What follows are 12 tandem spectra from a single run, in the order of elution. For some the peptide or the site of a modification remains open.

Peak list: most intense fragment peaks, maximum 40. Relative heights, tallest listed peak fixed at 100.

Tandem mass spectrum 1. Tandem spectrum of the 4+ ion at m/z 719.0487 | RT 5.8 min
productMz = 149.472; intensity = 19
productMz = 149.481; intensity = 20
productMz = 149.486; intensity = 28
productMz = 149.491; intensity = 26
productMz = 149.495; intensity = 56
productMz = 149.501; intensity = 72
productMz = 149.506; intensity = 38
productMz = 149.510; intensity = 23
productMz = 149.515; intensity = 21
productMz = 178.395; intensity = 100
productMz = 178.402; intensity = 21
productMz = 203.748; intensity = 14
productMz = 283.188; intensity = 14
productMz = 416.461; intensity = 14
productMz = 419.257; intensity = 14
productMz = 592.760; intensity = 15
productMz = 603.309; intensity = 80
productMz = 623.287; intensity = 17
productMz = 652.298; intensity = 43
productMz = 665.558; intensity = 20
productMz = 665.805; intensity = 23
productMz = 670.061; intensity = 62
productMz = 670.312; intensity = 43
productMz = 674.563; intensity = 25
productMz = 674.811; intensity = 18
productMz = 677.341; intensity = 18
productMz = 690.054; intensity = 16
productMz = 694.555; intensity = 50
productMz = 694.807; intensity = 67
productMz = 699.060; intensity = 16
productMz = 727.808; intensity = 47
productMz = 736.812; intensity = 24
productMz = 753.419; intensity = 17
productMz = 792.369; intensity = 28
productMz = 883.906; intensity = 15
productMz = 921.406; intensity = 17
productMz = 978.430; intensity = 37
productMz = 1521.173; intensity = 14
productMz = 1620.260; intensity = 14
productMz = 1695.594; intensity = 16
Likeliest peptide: [TMTpro]-NEEDEGHSNSS[Phospho]PRHS[Phospho]EAATAQR
Conf.: tentative, 55%
Lower-ranked matches: [TMTpro]-NEEDEGHSNSS[Phospho]PRHSEAAT[Phospho]AQR (doubtful, 30%); something unlisted (doubtful, 15%)
Positional isomers that this scan does not fully resolve.
Protein: Heterogeneous nuclear ribonucleoprotein D0 (HNRNPD, Q14103)
Location: 73-94
What each peak is (best match): 419.257 b1 | 592.760 b8-H2O++ | 603.309 y11-H3PO4++ | 652.298 y11++ | 677.341 b3 | 694.555 prec-H3PO4++++ | 694.807 prec-H3PO4++++ 13C | 736.812 b11-H3PO4++ | 792.369 b4 | 921.406 b5 | 978.430 b6

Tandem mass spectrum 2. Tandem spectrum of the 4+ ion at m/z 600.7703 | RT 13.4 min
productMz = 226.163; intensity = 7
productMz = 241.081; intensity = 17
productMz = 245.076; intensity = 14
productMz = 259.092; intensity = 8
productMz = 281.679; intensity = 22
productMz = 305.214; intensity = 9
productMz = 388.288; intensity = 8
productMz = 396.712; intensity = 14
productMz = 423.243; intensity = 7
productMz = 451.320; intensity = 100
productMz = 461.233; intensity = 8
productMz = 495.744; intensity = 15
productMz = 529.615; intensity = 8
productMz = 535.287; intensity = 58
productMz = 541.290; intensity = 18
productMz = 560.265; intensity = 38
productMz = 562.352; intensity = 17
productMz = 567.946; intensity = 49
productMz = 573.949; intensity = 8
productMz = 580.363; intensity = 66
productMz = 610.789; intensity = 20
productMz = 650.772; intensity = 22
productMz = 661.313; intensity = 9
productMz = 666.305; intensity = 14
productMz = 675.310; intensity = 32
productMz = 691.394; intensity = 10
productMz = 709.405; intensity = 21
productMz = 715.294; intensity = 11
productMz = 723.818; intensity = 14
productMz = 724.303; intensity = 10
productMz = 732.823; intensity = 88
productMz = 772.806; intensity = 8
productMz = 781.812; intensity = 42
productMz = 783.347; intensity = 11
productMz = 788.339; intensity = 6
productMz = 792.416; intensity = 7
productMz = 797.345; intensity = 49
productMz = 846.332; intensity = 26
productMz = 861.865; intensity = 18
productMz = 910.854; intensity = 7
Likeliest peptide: [TMTpro]-RSEDES[Phospho]ETEDEEEK[TMTpro]
Conf.: confident, 99%
Lower-ranked matches: none found
Protein: DNA replication licensing factor MCM3 (MCM3, P25205)
Location: 667-680
What each peak is: 226.163 y1++ | 241.081 internal EE-H2O | 245.076 internal ED | 259.092 internal EE | 281.679 y2-H2O++ | 305.214 intact tag | 396.712 b4++ | 451.320 y1 | 461.233 b5++ | 495.744 b6-H3PO4++ | 560.265 b7-H3PO4++ | 562.352 y2-H2O | 580.363 y2 | 610.789 b8-H3PO4++ | 650.772 b8-H2O++ | 675.310 b9-H3PO4++ | 691.394 y3-H2O | 709.405 y3 | 715.294 b9-H2O++ | 724.303 b9++ | 732.823 b10-H3PO4++ | 772.806 b10-H2O++ | 781.812 b10++ | 792.416 b4 | 797.345 b11-H3PO4++ | 846.332 b11++ | 861.865 b12-H3PO4++ | 910.854 b12++

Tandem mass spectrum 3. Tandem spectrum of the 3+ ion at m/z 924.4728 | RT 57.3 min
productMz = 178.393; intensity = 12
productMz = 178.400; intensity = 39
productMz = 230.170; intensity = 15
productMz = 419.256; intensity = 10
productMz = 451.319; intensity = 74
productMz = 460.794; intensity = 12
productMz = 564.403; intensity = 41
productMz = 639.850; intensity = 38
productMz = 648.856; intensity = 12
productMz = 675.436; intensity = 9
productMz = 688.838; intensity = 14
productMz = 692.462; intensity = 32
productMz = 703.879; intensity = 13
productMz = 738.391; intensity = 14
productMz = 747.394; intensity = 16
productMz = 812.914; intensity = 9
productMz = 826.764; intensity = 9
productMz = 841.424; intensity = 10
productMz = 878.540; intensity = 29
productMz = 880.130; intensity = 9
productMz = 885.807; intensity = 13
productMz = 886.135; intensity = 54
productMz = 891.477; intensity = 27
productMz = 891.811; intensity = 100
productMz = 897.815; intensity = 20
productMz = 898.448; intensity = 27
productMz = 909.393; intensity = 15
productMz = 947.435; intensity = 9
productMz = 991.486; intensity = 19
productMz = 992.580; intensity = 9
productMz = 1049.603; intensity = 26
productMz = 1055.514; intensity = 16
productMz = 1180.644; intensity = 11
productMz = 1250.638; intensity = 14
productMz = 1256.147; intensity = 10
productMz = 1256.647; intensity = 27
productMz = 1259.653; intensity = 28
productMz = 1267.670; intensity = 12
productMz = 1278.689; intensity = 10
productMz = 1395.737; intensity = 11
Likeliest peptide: [TMTpro]-NK[TMTpro]S[Phospho]NEDQSMGNWQIK[TMTpro]
Conf.: confident, 99%
Lower-ranked matches: none found
Protein: Prelamin-A/C (LMNA, P02545)
Location: 456-470
What each peak is: 419.256 b1 | 451.319 y1 | 460.794 b3-H3PO4++ | 564.403 y2 | 639.850 b6-H3PO4++ | 675.436 y3-NH3 | 688.838 b6++ | 692.462 y3 | 703.879 b7-H3PO4++ | 747.394 b8-H3PO4++ | 812.914 b9-H3PO4++ | 841.424 b10-H3PO4++ | 878.540 y4 | 891.811 prec-H3PO4+++ | 898.448 b11-H3PO4++ | 947.435 b11++ | 991.486 b12-H3PO4++ | 992.580 y5 | 1049.603 y6 | 1055.514 b13-H3PO4++ | 1180.644 y7 | 1250.638 y8-NH3 | 1267.670 y8 | 1278.689 b6-H3PO4 | 1395.737 y9

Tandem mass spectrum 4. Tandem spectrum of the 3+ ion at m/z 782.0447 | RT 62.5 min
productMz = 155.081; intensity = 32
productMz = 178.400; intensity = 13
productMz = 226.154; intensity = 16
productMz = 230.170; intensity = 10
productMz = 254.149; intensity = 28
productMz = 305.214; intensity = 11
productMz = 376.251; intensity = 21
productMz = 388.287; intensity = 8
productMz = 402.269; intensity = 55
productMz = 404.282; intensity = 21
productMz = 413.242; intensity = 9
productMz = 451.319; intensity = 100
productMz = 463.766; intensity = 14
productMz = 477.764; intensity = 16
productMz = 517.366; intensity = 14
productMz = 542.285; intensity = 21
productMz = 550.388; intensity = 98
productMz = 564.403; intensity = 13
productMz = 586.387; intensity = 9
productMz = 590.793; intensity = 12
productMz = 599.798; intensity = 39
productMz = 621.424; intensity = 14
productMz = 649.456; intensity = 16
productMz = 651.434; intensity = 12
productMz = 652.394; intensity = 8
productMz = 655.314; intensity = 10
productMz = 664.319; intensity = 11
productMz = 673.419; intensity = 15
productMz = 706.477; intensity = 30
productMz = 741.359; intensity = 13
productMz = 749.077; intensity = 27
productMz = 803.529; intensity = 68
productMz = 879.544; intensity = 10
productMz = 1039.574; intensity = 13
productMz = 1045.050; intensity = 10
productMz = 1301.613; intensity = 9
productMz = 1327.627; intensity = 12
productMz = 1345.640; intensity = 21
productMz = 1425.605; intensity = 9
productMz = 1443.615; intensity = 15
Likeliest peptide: [TMTpro]-VLS[Phospho]STS[Phospho]EEDEPGVVK[TMTpro]
Conf.: tentative, 40%
Lower-ranked matches: [TMTpro]-VLSS[Phospho]TS[Phospho]EEDEPGVVK[TMTpro] (doubtful, 20%); [TMTpro]-VLS[Phospho]ST[Phospho]SEEDEPGVVK[TMTpro] (doubtful, 15%); [TMTpro]-VLSS[Phospho]T[Phospho]SEEDEPGVVK[TMTpro] (doubtful, 10%)
Positional isomers that this scan does not fully resolve.
Protein: Nuclear receptor coactivator 7 (NCOA7, Q8NI08)
Location: 206-220
What each peak is (best match): 155.081 internal PG | 254.149 internal PGV | 305.214 intact tag | 402.269 y5++ | 404.282 b1 | 451.319 y1 | 517.366 b2 | 550.388 y2 | 586.387 b3-H3PO4 | 649.456 y3 | 673.419 b4-H3PO4 | 706.477 y4 | 803.529 y5 | 1443.615 b10-H3PO4

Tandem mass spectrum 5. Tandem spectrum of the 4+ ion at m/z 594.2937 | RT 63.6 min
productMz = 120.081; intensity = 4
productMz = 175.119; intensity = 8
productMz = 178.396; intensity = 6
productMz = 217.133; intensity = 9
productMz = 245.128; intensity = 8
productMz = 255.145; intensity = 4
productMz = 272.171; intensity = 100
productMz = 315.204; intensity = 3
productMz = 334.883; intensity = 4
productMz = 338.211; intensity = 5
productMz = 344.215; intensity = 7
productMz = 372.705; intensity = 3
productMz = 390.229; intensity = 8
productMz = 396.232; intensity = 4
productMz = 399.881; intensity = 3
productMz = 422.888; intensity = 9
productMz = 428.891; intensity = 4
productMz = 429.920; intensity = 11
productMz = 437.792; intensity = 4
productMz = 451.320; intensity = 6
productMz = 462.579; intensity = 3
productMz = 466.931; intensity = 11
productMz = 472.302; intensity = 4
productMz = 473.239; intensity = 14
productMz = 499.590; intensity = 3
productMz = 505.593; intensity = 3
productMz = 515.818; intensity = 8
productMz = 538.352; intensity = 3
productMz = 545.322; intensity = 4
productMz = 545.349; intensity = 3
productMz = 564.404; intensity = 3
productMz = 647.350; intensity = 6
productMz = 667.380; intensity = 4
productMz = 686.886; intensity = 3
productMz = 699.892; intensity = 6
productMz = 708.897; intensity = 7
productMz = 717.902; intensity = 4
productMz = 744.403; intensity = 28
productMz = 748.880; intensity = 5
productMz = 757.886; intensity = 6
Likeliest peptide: [TMTpro]-HK[TMTpro]S[Phospho]SSSFT[Phospho]PFIDPR
Conf.: doubtful, 35%
Lower-ranked matches: [TMTpro]-HK[TMTpro]S[Phospho]SSS[Phospho]FTPFIDPR (doubtful, 20%); [TMTpro]-HK[TMTpro]S[Phospho]SS[Phospho]SFTPFIDPR (doubtful, 15%); [TMTpro]-HK[TMTpro]SS[Phospho]SSFT[Phospho]PFIDPR (doubtful, 10%); something unlisted (doubtful, 20%)
Positional isomers that this scan does not fully resolve.
Protein: Mitogen-activated protein kinase kinase kinase kinase 4 (MAP4K4, O95819)
Location: 850-863
What each peak is (best match): 120.081 Imm-F | 175.119 y1 | 217.133 internal PF-CO | 245.128 internal PF | 255.145 y2-NH3 | 272.171 y2 | 372.705 y6++ | 437.792 b2++ | 472.302 b3-H3PO4++ | 473.239 internal PFID | 515.818 b4-H3PO4++ | 647.350 y5 | 744.403 y6

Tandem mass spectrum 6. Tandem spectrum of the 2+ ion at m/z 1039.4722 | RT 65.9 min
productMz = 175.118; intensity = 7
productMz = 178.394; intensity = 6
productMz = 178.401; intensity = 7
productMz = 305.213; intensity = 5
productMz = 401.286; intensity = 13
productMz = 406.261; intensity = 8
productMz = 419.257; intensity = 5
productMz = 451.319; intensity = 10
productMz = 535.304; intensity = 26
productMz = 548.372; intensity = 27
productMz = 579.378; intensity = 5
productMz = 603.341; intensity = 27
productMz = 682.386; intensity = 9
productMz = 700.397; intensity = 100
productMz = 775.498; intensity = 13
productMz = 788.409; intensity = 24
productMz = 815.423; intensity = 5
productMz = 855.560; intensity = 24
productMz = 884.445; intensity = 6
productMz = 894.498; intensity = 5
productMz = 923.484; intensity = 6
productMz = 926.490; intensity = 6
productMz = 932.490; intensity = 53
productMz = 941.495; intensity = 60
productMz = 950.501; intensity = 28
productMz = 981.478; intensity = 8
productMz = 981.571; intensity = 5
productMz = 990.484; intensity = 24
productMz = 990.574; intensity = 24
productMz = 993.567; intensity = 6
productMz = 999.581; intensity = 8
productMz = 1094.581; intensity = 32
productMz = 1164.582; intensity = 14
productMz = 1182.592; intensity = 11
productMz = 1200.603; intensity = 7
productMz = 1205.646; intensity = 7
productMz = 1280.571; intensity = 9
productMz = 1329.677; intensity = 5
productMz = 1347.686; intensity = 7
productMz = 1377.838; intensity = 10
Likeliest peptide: [TMTpro]-TEPSS[Phospho]PLS[Phospho]DPSDIIR
Conf.: leaning, 80%
Lower-ranked matches: [TMTpro]-TEPS[Phospho]SPLS[Phospho]DPSDIIR (doubtful, 20%)
Positional isomers that this scan does not fully resolve.
Protein: Zinc finger and BTB domain-containing protein 21 (ZBTB21, Q9ULJ3)
Location: 431-445
What each peak is (best match): 175.118 y1 | 305.213 intact tag | 401.286 y3 | 406.261 b1 | 535.304 b2 | 603.341 y5 | 682.386 y6-H2O | 700.397 y6 | 788.409 b5-H3PO4 | 815.423 y7 | 884.445 y8-H3PO4 | 990.484 prec-H3PO4++ | 1094.581 y10-H3PO4 | 1280.571 b9-H3PO4

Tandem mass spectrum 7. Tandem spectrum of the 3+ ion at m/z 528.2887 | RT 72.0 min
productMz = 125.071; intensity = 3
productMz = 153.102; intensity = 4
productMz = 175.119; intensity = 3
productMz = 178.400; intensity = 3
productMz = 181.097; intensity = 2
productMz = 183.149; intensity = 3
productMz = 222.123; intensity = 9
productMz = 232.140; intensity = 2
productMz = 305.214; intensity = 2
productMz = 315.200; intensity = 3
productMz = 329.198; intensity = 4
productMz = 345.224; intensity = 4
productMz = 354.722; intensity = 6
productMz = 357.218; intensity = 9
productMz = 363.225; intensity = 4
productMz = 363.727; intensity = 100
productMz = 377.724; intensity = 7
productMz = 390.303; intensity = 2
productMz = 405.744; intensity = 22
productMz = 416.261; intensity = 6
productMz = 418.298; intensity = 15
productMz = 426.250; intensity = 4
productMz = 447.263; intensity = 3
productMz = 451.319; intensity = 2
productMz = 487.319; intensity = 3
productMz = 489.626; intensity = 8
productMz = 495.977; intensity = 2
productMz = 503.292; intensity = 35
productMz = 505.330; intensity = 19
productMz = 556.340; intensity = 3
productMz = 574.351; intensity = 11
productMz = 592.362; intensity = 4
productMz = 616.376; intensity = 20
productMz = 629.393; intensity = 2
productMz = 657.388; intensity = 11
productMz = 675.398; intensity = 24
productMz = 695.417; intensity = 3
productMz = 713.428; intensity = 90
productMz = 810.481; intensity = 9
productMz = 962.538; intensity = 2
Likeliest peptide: [TMTpro]-LSST[Phospho]PPLSALGR
Conf.: confident, 98%
Lower-ranked matches: none found
Protein: Integrator complex subunit 1 (INTS1, Q8N201)
Location: 80-91
What each peak is: 175.119 y1 | 232.140 y2 | 305.214 intact tag | 345.224 y3 | 357.218 y7++ | 390.303 a1 | 405.744 y8++ | 416.261 y4 | 418.298 b1 | 447.263 y9-H3PO4++ | 487.319 b2-H2O | 503.292 y5 | 505.330 b2 | 574.351 b3-H2O | 592.362 b3 | 616.376 y6 | 675.398 b4-H3PO4 | 695.417 y7-H2O | 713.428 y7 | 810.481 y8

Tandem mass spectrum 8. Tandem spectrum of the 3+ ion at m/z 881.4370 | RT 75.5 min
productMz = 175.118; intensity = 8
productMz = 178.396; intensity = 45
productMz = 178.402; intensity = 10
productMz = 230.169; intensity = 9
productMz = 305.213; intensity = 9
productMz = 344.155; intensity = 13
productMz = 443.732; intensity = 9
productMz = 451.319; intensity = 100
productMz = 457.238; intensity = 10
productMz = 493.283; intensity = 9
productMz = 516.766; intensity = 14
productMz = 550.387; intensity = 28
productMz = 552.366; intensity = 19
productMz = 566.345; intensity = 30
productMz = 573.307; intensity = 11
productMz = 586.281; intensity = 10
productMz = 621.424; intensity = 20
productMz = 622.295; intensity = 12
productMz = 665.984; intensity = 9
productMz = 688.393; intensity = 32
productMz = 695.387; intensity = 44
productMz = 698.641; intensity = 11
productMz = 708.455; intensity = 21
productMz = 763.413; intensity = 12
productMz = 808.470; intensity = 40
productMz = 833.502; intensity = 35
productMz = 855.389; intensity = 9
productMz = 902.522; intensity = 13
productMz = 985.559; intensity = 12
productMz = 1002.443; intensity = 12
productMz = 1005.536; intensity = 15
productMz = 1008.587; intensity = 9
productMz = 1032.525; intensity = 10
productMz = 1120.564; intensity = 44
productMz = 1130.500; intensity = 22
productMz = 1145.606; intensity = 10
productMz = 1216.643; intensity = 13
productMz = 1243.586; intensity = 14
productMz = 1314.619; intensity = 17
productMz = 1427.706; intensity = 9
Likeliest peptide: [TMTpro]-SNS[Phospho]LSEQLAINTS[Phospho]PDAVK[TMTpro]
Conf.: tentative, 45%
Lower-ranked matches: [TMTpro]-S[Phospho]NSLSEQLAINTS[Phospho]PDAVK[TMTpro] (tentative, 45%); [TMTpro]-SNSLS[Phospho]EQLAINTS[Phospho]PDAVK[TMTpro] (doubtful, 5%)
Positional isomers that this scan does not fully resolve.
Protein: FK506-binding protein 15 (FKBP15, Q5T1M5)
Location: 344-361
What each peak is (best match): 305.213 intact tag | 451.319 y1 | 550.387 y2 | 621.424 y3 | 688.393 b4-H3PO4 | 833.502 y5 | 855.389 b5-H2O | 902.522 y6-H3PO4 | 1002.443 b6 | 1032.525 b7-H3PO4 | 1130.500 b7 | 1145.606 b8-H3PO4 | 1216.643 b9-H3PO4 | 1243.586 b8 | 1314.619 b9 | 1427.706 b10

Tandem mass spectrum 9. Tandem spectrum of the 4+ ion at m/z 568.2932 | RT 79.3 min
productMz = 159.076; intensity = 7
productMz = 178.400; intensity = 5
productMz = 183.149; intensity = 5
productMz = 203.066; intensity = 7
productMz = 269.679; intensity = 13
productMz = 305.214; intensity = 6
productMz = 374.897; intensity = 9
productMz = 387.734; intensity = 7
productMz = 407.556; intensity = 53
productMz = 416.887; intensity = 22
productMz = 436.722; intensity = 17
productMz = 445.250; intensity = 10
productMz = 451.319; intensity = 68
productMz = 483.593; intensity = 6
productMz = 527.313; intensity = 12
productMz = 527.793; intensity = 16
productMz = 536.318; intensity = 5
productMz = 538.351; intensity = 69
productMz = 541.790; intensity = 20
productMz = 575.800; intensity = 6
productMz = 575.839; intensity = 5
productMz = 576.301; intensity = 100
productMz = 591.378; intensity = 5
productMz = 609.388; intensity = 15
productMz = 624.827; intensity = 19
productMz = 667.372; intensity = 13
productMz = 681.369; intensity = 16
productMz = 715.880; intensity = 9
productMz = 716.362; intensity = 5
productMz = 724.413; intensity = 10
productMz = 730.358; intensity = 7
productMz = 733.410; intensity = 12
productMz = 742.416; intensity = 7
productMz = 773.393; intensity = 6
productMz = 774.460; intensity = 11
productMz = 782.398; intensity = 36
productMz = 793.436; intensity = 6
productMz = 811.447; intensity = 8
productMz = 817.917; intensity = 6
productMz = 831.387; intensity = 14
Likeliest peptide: [TMTpro]-MLRS[Phospho]PIS[Phospho]PLSDASK[TMTpro]
Conf.: confident, 99%
Lower-ranked matches: none found
Protein: AF4/FMR2 family member 3 (AFF3, P51826)
Location: 875-888
What each peak is: 159.076 internal AS | 203.066 internal SD | 269.679 y2++ | 305.214 intact tag | 387.734 b4-H3PO4++ | 436.722 b4++ | 451.319 y1 | 538.351 y2 | 541.790 b6++ | 576.301 b7-H3PO4++ | 591.378 y3-H2O | 609.388 y3 | 624.827 b8-H3PO4++ | 681.369 b9-H3PO4++ | 724.413 y4 | 730.358 b9++ | 774.460 b4-H3PO4 | 782.398 b11-H3PO4++ | 793.436 y5-H2O | 811.447 y5 | 817.917 b12-H3PO4++ | 831.387 b11++

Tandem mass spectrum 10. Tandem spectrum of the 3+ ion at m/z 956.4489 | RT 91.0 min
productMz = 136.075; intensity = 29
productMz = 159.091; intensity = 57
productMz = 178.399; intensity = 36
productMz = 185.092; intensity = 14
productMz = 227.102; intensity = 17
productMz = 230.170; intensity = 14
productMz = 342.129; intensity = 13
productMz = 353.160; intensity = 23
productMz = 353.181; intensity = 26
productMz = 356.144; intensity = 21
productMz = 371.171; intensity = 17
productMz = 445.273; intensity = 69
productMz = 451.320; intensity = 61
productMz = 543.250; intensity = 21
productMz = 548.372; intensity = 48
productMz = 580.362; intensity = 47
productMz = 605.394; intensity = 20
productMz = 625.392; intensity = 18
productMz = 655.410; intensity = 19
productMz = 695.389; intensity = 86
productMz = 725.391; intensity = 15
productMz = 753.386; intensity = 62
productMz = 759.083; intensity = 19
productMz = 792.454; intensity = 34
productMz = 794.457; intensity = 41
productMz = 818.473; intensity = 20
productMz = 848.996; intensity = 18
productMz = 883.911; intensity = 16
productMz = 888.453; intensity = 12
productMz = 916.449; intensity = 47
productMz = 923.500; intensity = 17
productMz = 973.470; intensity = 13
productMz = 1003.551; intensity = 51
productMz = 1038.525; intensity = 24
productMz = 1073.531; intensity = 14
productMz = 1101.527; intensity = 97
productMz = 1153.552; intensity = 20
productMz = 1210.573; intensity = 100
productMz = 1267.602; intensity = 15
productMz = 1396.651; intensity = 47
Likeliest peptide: [TMTpro]-GT[Phospho]PLYGQPSWWGDDEVDEK[TMTpro]
Conf.: confident, 99%
Lower-ranked matches: none found
Protein: Centrosomal protein of 170 kDa (CEP170, Q5SW79)
Location: 173-191
What each peak is: 136.075 Imm-Y | 159.091 Imm-W | 185.092 internal PS | 353.160 internal PSW-H2O | 371.171 internal PSW | 445.273 b2-H3PO4 | 451.320 y1 | 543.250 b2 | 580.362 y2 | 655.410 b4-H3PO4 | 695.389 y3 | 725.391 a4 | 753.386 b4 | 794.457 y4 | 818.473 b5-H3PO4 | 883.911 y12++ | 888.453 a5 | 916.449 b5 | 923.500 y5 | 973.470 b6 | 1003.551 b7-H3PO4 | 1038.525 y6 | 1073.531 a7 | 1101.527 b7 | 1153.552 y7 | 1210.573 y8 | 1267.602 b9-H2O | 1396.651 y9

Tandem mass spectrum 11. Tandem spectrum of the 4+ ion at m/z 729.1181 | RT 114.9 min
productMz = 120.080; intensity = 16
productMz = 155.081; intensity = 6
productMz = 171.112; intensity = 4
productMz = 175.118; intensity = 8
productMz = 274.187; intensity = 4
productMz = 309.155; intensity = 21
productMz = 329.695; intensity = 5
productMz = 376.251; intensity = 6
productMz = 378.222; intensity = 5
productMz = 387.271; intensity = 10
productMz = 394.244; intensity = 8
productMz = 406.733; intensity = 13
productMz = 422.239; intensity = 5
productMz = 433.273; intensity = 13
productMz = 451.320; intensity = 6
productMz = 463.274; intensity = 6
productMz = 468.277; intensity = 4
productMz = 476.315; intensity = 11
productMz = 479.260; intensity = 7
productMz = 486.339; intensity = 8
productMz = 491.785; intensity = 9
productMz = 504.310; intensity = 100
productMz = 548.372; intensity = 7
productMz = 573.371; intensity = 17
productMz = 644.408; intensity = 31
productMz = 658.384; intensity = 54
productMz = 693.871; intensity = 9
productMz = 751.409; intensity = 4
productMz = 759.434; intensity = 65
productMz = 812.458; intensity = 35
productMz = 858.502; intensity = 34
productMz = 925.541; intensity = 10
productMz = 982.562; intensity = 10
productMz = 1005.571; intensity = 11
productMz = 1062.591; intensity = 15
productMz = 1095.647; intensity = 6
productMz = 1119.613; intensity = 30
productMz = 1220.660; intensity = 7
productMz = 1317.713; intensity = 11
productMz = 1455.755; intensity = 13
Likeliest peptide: [TMTpro]-AGAPGPGLGLC[Carbamidomethyl]SSS[Phospho]PTGGFVDASVLVR
Conf.: fairly confident, 90%
Lower-ranked matches: none found
Protein: E1A-binding protein p400 (EP400, Q96L91)
Location: 152-178
What each peak is: 120.080 Imm-F | 155.081 internal PG | 171.112 internal GL | 175.118 y1 | 274.187 y2 | 309.155 internal PGPG | 376.251 b1 | 387.271 y3 | 422.239 internal PGPGL | 433.273 b2 | 476.315 a3 | 479.260 internal PGPGLG | 486.339 y4 | 504.310 b3 | 573.371 y5 | 644.408 y6 | 658.384 b5 | 693.871 y14-H3PO4++ | 759.434 y7 | 812.458 b7 | 858.502 y8 | 925.541 b8 | 982.562 b9 | 1005.571 y9 | 1062.591 y10 | 1095.647 b10 | 1119.613 y11 | 1220.660 y12 | 1317.713 y13

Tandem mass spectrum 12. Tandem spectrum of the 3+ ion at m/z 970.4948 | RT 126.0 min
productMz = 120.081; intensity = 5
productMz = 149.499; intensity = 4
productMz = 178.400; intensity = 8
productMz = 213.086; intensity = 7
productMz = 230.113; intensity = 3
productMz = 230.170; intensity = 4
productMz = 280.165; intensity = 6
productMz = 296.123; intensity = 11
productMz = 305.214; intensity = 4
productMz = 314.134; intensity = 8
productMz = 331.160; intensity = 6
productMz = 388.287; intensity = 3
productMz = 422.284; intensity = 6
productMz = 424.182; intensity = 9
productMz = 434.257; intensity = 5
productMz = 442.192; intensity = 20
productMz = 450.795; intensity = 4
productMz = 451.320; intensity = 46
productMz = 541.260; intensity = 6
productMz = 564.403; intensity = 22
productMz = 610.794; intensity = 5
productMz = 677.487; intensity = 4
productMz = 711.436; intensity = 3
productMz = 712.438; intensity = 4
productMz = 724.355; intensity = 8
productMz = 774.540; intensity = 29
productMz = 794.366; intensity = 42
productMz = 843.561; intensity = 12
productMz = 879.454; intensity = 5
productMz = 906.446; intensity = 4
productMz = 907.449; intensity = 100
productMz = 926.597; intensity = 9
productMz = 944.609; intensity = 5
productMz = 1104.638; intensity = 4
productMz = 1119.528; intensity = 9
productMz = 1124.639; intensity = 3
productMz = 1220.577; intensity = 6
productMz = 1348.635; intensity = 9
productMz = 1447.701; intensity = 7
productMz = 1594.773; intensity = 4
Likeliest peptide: [TMTpro]-EMNDLPDTQVFIC[Carbamidomethyl]TS[Phospho]PLLK[TMTpro]
Conf.: confident, 99%
Lower-ranked matches: none found
Protein: 5'(3')-deoxyribonucleotidase, cytosolic type (NT5C, Q8TCD5)
Location: 86-104
What each peak is: 120.081 Imm-F | 213.086 internal PD | 230.113 internal TQ | 296.123 internal PDT-H2O | 305.214 intact tag | 314.134 internal PDT | 422.284 y5-H3PO4++ | 434.257 b1 | 442.192 internal PDTQ | 451.320 y1 | 541.260 internal PDTQV | 564.403 y2 | 677.487 y3 | 774.540 y4 | 794.366 b4 | 843.561 y5-H3PO4 | 879.454 a5 | 907.449 b5 | 944.609 y6-H3PO4 | 1104.638 y7-H3PO4 | 1119.528 b7 | 1220.577 b8 | 1348.635 b9 | 1447.701 b10 | 1594.773 b11

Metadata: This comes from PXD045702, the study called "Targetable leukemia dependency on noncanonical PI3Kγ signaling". The sample material stems from Homo sapiens. Urea lysis, reduction/alkylation, LysC/trypsin digestion, TMTpro-18plex labelling, Fe-NTA phosphopeptide enrichment (mini-phos), StageTip desalting; nanoLC on Accucore C18 column, Orbitrap Fusion Lumos with FAIMSpro, high-resolution MS2. Sample details: extract: phosphopeptide enrichment (Fe-NTA). Protease: trypsin. Acquisition details: instrument Orbitrap Fusion Lumos, fragmentation HCD.